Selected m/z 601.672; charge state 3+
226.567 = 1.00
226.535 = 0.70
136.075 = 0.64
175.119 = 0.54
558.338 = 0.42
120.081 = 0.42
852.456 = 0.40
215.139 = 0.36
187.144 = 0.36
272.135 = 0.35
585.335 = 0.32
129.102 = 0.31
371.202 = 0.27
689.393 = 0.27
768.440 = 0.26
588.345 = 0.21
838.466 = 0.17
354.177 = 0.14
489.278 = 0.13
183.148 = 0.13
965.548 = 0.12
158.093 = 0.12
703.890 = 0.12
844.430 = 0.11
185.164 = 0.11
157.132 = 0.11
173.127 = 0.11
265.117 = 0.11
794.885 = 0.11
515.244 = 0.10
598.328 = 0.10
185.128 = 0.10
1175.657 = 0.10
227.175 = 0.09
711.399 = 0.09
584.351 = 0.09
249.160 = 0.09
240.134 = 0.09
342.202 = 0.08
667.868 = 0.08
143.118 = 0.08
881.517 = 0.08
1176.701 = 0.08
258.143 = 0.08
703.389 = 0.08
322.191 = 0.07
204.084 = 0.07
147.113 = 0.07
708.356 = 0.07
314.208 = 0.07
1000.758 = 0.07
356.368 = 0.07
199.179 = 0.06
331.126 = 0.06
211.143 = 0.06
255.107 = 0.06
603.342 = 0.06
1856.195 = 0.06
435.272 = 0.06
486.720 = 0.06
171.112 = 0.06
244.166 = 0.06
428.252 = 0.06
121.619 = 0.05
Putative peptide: LASENIPLIYTVNSLR [doubtful]; else IASENLPLIYTVNSLR [doubtful]; else LASENLPLIYTVNSLR [doubtful]
The sequence fits with Ile and with Leu.
Ions assigned, taking the likeliest candidate:
y1: 175.119
y4: 489.278
y5: 588.345
y6: 689.393
y7: 852.456
y8: 965.548
b2: 185.128
b5: 515.244
b8: 838.466
y1-NH3: 158.093
b7-NH3: 708.356
a2: 157.132
a3: 244.166
int SEN: 331.126
imm Y: 136.075

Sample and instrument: Taxon: Fervidobacterium pennivorans DSM 9078. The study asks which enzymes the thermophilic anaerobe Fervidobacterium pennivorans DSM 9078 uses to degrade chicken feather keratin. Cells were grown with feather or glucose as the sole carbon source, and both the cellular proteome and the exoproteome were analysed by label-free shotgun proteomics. The sample: strain: DSM 9078; genome: CP003260. Enzymatic digestion was performed using trypsin. Analysis was carried out on Orbitrap Exploris 480.